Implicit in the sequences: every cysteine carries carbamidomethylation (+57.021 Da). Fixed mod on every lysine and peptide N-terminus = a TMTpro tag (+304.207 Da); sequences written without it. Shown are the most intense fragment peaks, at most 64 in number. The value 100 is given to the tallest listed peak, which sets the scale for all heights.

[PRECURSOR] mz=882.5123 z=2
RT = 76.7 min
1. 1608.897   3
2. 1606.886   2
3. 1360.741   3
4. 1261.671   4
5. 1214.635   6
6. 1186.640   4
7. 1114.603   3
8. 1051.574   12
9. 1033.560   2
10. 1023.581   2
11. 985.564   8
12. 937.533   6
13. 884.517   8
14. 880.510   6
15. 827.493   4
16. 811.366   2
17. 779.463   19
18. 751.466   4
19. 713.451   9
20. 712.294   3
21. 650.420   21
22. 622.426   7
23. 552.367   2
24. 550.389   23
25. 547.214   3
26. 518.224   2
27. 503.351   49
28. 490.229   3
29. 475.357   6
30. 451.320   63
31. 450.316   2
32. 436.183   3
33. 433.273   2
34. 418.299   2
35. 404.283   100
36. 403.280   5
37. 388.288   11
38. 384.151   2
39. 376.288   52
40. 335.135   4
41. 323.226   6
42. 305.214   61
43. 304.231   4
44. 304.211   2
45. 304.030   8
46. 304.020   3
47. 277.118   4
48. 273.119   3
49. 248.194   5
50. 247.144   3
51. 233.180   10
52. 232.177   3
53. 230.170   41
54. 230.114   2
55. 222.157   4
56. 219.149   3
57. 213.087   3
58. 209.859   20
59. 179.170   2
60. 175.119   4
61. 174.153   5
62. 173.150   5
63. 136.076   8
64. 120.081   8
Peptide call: VVFETGNYVK - 0.99
Elemental formula: C70[13C]14H132N14[15N]4O22; Calculated mass: 1763.0115 Da; Precursor error: -0.8 ppm; Explained intensity: 75%; Backbone bonds with an ion: 9 of 9; Organism: Rattus norvegicus
Fragment assignments: y1 = 451.320 | y2 = 550.389 | y3 = 713.451 | y4 = 827.493 | y5 = 884.517 | y6 = 985.564 | y7 = 1114.603 | y8 = 1261.671 | y9 = 1360.741 | b1 = 404.283 | b2 = 503.351 | b3 = 650.420 | b4 = 779.463 | b5 = 880.510 | b6 = 937.533 | b7 = 1051.574 | b8 = 1214.635 | b7-H2O = 1033.560 | a1 = 376.288 | a2 = 475.357 | a3 = 622.426 | a4 = 751.466 | a7 = 1023.581 | a8 = 1186.640 | VF-CO internal = 219.149 | VF internal = 247.144 | TGN internal = 273.119 | FE internal = 277.118 | GNY internal = 335.135 | TGNY internal = 436.183 | F immonium = 120.081 | Y immonium = 136.076 | intact tag = 305.214

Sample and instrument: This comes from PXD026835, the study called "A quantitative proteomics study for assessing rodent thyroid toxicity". Organism: Rattus norvegicus. Experimental condition: strain: Wistar (RjHan:WI), male; material: liver; fraction: 1. Digestion of the proteins employed trypsin. Instrument: Q Exactive HF (fragmentation by HCD).